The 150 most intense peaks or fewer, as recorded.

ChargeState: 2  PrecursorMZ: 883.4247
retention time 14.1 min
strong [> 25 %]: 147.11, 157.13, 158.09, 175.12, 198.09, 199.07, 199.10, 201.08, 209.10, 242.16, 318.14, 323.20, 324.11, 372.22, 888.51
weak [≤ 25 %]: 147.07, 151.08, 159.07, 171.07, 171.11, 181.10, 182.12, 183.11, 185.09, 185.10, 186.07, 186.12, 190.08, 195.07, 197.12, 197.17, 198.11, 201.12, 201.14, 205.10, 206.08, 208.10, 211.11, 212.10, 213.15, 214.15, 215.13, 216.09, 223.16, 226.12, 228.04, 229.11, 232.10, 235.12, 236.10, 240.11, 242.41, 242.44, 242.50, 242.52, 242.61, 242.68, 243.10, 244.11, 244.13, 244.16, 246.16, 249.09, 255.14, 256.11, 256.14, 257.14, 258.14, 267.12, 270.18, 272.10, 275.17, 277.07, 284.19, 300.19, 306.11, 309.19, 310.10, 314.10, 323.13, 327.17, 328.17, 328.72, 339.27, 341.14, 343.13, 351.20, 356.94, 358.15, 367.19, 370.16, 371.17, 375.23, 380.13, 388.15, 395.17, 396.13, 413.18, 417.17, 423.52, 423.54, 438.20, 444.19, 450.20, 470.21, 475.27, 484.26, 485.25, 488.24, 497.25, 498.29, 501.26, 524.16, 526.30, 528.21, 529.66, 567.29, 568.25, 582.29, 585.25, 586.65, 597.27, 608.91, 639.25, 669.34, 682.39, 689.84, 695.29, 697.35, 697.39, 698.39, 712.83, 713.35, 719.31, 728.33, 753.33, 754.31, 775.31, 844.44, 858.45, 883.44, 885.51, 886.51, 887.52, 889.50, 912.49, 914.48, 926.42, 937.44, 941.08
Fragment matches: y1 +K at 147.11 | y2 +Q at 275.17 | y3 +P at 372.22 | y6 +PTQ at 698.39 | y8 +VD at 912.49 | y12++ at 713.35 | b2 +NP at 212.10 | b3 +E at 341.14 | b4 +P at 438.20 | b6 +WE at 753.33 | y2-NH3 at 258.14 | b2-NH3 at 195.07 | b3-H2O at 323.13 | b3-NH3 at 324.11
What it could be: {"NPEPWETVDPTQPQK": "very likely, 90%"}
Modified residues: none
Elemental formula: C78H116N20O27
Calculated monoisotopic mass: 1764.8319 Da
Mass error: +1.7 ppm
Explained intensity: 12%
Bond coverage: 9 of 14
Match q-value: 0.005
Order taken from the database: N1-P2, W5-E6, V8-D9, P10-Q12

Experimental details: Runs compare untreated controls with dexamethasone-treated samples and with dexamethasone-treated samples that also received fluoxetine or a combination labelled Go10 plus CUR50 (possibly curcumin at 50). The design likely tests whether these treatments reverse dexamethasone-induced changes. The enzyme used for digestion was trypsin. The technique used to fragment the peptides was CID.